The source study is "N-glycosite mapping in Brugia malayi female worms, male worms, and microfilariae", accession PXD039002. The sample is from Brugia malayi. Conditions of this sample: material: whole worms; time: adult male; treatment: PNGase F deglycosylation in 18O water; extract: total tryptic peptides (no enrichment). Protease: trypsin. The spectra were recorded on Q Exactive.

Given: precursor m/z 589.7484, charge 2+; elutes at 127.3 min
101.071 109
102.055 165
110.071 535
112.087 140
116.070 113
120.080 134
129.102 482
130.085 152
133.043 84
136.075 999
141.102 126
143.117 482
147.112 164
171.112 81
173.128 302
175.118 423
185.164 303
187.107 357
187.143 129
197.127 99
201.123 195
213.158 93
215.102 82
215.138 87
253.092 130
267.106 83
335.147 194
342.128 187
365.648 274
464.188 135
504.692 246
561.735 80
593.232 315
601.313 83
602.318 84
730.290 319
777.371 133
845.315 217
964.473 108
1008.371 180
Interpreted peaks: 175.118 [y1] | 335.147 [y2] | 464.188 [y3] | 593.232 [y4] | 730.290 [y5] | 365.648 [y5 2+] | 845.315 [y6] | 1008.371 [y7] | 504.692 [y7 2+] | 171.112 [b2] | 143.117 [a2] | 253.092 [int DH] | 267.106 [int HE] | 102.055 [immonium E] | 110.071 [immonium H] | 112.087 [immonium R-NH3] | 133.043 [immonium C(cam)] | 136.075 [immonium Y]
Potential peptides:
#1 GLYDHEEC[Carbamidomethyl]R [0.99]
Monoisotopic mass: 1177.4822 Da
Matched intensity: 58%
Bond coverage: 7 of 8
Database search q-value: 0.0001
Protein match: Bm5274 (Bm5274, A0A0H5S905)
Position in protein: 60-68
Species: Brugia malayi
Observed mass: 1177.482 Da
Order not shown by the fragments: G1-L2